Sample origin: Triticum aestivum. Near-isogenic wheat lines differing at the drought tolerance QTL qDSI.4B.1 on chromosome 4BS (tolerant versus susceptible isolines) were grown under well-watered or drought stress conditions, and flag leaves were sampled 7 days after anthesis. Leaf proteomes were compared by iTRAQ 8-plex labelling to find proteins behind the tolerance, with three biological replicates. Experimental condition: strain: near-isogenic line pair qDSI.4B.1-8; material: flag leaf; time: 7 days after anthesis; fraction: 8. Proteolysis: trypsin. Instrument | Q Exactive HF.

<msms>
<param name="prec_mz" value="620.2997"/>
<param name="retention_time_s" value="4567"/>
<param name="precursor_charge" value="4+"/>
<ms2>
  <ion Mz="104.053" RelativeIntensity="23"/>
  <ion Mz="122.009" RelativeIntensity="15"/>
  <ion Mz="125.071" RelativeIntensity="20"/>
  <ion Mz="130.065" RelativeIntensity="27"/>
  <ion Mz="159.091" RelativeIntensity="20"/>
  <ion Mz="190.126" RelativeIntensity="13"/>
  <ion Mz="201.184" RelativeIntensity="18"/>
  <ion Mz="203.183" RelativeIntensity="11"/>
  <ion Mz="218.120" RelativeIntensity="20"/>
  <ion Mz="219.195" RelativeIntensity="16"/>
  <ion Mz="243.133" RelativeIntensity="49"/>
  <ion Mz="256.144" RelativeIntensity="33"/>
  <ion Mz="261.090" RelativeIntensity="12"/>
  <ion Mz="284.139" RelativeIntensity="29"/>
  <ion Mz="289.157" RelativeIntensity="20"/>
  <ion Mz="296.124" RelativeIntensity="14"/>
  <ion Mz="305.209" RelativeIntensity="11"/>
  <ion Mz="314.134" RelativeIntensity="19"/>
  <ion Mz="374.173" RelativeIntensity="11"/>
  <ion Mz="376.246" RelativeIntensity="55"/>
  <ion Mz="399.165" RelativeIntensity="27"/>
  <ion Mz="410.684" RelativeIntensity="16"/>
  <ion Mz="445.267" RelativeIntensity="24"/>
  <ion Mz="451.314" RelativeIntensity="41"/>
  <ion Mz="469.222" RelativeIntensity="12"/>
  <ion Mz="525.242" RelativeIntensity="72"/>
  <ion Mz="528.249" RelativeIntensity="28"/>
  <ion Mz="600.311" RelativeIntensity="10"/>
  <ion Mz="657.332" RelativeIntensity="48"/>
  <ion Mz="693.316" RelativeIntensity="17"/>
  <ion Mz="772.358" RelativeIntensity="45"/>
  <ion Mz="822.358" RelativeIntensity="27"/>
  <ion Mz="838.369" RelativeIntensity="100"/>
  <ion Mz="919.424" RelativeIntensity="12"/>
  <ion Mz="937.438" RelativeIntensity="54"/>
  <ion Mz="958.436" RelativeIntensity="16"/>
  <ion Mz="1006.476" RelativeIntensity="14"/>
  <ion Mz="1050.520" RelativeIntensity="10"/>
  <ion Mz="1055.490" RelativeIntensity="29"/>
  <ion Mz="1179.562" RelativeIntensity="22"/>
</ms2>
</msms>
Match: (itraq8)-AC(mmts)PTDVLEMIPWDGC(mmts)K(itraq8), 0.99
Modified residues: an iTRAQ 8-plex tag on the N-terminus, methylthio (MMTS) blocking on C2, methylthio (MMTS) blocking on C15 and an iTRAQ 8-plex tag on K16; Explained intensity: 74%; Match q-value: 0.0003; Order taken from the database: P3-D5, M9-I10
Fragment matches: 104.053 imm. M, 159.091 imm. W, 243.133 internal LE, 256.144 internal PW-CO, 261.090 internal EM, 284.139 internal PW, 296.124 internal PTD-H2O, 305.209 intact tag, 314.134 internal PTD, 374.173 internal LEM, 376.246 b1, 399.165 internal PWD, 451.314 y1, 525.242 b2, 528.249 y6++, 600.311 y2, 657.332 y3, 772.358 y4, 838.369 b5, 919.424 b6-H2O, 937.438 b6, 958.436 y5, 1050.520 b7, 1055.490 y6, 1179.562 b8